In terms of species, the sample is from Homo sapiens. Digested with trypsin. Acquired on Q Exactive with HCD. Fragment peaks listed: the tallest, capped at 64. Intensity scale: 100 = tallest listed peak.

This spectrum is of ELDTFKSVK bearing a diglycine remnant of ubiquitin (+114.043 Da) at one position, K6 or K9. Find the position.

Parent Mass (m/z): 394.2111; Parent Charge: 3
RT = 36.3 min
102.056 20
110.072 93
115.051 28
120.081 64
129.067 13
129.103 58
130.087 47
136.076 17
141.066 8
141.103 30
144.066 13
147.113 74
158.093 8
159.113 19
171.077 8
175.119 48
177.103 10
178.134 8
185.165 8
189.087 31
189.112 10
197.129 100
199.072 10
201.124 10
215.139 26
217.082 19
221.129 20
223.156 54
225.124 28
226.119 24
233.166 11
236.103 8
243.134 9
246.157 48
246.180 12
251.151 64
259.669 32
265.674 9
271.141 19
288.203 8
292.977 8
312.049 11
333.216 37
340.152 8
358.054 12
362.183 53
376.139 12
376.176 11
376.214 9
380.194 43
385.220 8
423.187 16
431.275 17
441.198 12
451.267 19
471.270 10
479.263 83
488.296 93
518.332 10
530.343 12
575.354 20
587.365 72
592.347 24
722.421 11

The modification must be on K6, not on K9, to fit y1 at 147.113, y2 at 246.180 and y3 at 333.216. The modified site is K6, giving ELDTFK[GG]SVK.

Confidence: very strong, 99%
Peak identities: 102.056 a1, 120.081 Imm-F, 129.103 y1-H2O, 130.087 y1-NH3, 147.113 y1, 215.139 a2, 225.124 b2-H2O, 243.134 b2, 246.180 y2, 333.216 y3, 340.152 b3-H2O, 441.198 b4-H2O, 575.354 y4, 722.421 y5